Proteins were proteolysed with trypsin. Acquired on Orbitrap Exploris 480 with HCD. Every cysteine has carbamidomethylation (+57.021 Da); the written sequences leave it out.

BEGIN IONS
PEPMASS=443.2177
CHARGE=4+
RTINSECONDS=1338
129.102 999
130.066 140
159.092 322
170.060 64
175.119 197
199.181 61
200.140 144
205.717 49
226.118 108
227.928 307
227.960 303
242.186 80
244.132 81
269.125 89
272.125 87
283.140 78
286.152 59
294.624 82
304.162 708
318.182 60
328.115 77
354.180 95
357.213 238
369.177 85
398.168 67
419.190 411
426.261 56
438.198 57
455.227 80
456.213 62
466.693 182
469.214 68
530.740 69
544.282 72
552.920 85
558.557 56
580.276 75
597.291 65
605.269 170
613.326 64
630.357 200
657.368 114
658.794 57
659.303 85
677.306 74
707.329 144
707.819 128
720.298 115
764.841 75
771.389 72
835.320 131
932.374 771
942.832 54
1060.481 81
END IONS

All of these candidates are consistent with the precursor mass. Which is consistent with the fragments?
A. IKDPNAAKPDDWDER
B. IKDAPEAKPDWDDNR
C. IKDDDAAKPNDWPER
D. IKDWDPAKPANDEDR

Option A, IKDPNAAKPDDWDER. Ion matches (b and y): 16 for A, 6 for B, 7 for C and 7 for D.

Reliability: high
Peak assignments: 175.119 (y1) | 304.162 (y2) | 419.190 (y3) | 605.269 (y4) | 720.298 (y5) | 835.320 (y6) | 932.374 (y7) | 466.693 (y7++) | 1060.481 (y8) | 530.740 (y8++) | 658.794 (y11++) | 707.329 (y12++) | 764.841 (y13++) | 552.920 (y14+++) | 242.186 (b2) | 357.213 (b3) | 286.152 (y2-H2O) | 294.624 (y4-NH3++) | 200.140 (internal-AK) | 244.132 (internal-KD) | 283.140 (internal-PNA) | 328.115 (internal-PDD) | 354.180 (internal-PNAA) | 398.168 (internal-DPNA) | 455.227 (internal-KDPN) | 456.213 (internal-KPDD) | 159.092 (imm W)